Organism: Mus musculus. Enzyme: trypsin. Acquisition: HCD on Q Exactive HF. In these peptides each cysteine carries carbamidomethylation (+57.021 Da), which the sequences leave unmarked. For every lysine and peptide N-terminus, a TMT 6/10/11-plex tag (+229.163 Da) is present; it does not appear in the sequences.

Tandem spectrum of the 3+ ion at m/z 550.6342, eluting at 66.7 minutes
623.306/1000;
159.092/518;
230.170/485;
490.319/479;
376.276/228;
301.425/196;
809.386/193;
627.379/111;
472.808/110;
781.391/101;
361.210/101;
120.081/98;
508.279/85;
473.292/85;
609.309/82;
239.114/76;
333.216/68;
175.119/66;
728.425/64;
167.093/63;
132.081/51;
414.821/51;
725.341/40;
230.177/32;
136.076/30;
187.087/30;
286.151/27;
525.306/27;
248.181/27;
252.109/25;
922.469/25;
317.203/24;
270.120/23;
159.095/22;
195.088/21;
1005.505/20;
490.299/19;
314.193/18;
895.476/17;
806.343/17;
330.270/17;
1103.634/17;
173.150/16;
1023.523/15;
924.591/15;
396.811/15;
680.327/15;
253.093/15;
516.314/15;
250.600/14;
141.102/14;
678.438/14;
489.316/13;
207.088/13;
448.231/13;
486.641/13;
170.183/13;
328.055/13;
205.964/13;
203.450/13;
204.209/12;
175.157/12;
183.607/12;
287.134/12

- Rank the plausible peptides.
  - MFDWITHNK | secure

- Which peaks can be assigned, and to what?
  y1 at 376.276 | y2 at 490.319 | y3 at 627.379 | y3^2+ at 314.193 | y4 at 728.425 | b1 at 361.210 | b2 at 508.279 | b3 at 623.306 | b4 at 809.386 | b5 at 922.469 | b6 at 1023.523 | y2-17 at 473.292 | b6-18 at 1005.505 | a1 at 333.216 | a4 at 781.391 | TH internal at 239.114 | HN internal at 252.109 | F immonium at 120.081 | W immonium at 159.092 | tag ion at 230.170

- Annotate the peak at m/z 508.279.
  It is b2 at m/z 508.279: the first 2 residues (MF), charge 1+.

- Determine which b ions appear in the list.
  b1, b2, b3, b4, b5 and b6.

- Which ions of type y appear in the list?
  y1, y2, y3 and y4.